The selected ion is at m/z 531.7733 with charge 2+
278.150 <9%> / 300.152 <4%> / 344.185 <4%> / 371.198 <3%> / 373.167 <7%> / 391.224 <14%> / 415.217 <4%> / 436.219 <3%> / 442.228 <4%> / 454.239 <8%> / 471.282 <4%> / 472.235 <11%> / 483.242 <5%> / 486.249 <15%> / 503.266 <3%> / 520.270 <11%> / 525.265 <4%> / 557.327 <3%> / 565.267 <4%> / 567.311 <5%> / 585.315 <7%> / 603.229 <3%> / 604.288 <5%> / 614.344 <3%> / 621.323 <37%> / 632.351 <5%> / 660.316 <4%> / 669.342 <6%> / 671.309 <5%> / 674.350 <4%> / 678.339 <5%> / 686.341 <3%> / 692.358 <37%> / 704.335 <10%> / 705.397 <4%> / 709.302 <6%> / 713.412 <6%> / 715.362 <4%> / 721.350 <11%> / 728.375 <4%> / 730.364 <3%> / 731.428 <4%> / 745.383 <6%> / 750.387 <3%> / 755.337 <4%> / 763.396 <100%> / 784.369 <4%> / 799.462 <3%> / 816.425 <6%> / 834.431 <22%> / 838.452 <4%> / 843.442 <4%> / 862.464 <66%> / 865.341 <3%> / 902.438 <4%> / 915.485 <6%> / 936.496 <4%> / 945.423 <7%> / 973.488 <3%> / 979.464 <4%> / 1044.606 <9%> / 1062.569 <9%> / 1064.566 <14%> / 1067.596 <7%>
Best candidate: AEVAATEIKM
Posterior probability: 0.99
Mods: none
Chemical formula: C45H79N11O16S
Precursor error: -10.0 ppm
Intensity explained: 51%
Bond coverage: 6 of 9
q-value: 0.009
Order not fixed by the main ion series: A1-E2, E7-I8, K9-M10
Fragment assignments: 763.396 -> y7 | 862.464 -> y8 | 621.323 -> y5 | 692.358 -> y6 | 520.270 -> y4 | 278.150 -> y2 | 373.167 -> int AATE | 745.383 -> y7-H2O | 604.288 -> y5-NH3 | 415.217 -> int ATEI | 442.228 -> b5 | 300.152 -> b3 | 674.350 -> y6-H2O | 525.265 -> b6-H2O | 973.488 -> y9-H2O

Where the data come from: The biological source of the sample is Homo sapiens. The analysis was done without digesting the sample with a protease. The experiment used Bruker Daltonics timsTOF series as its mass spectrometer.